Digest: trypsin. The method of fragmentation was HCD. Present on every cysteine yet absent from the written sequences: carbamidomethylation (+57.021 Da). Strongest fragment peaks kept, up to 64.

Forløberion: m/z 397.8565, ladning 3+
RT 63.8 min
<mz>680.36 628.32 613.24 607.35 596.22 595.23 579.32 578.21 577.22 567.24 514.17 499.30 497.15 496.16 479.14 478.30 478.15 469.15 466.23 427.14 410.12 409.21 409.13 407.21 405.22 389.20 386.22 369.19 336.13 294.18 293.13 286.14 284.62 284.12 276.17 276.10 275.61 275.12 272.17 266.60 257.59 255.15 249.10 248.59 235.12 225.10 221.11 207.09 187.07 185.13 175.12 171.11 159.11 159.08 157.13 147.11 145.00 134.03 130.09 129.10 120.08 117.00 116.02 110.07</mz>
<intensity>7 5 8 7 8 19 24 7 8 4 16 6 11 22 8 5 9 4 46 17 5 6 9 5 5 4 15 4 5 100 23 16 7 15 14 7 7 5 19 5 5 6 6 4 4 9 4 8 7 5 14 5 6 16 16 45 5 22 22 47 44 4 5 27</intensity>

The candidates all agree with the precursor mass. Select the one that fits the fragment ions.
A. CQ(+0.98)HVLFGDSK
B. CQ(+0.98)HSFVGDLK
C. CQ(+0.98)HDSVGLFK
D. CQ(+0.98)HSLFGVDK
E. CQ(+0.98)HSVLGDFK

E fits best.

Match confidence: 0.99
Matched peaks:
110.07 → H immonium
120.08 → F immonium
129.10 → y1-H2O
130.09 → y1-NH3
147.11 → y1
171.11 → int(LG)
207.09 → int(HS-H2O)
225.10 → int(HS)
248.59 → b4-H2O^2
257.59 → b4^2
276.17 → y2-H2O
286.14 → int(LGD)
294.18 → y2
409.13 → b3-H2O
409.21 → y3
410.12 → b3-NH3
427.14 → b3
466.23 → y4
496.16 → b4-H2O
497.15 → b4-NH3
514.17 → b4
579.32 → y5
595.23 → b5-H2O
613.24 → b5